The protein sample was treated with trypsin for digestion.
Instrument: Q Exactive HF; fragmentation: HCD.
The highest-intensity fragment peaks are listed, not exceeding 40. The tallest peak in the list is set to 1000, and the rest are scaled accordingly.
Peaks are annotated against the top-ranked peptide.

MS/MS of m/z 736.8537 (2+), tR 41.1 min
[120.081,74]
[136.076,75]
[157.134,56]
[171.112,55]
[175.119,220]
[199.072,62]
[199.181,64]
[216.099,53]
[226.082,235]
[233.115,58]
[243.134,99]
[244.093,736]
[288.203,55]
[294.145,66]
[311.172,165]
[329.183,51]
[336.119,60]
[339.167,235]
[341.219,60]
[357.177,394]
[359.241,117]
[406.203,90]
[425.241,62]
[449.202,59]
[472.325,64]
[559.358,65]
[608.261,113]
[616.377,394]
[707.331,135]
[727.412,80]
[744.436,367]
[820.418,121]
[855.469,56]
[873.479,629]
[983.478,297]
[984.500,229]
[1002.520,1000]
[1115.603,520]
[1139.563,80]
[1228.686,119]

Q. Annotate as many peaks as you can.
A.
- 120.081: imm F
- 136.076: imm Y
- 175.119: y1
- 406.203: y4
- 608.261: y6
- 707.331: y7
- 820.418: y8
- 983.478: y9
- 1139.563: y11

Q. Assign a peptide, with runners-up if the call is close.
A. GEFGVYLVSDGSSR (firm, 99%)

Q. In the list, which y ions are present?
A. y1, y4, y6, y7, y8, y9 and y11.

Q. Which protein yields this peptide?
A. NADH dehydrogenase [ubiquinone] iron-sulfur protein 2, mitochondrial (NDUFS2, P17694), residues 405 to 418.

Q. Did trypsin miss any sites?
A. None.

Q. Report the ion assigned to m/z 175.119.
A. m/z 175.119 is due to y1, that is, the last residue (R), charge 1+.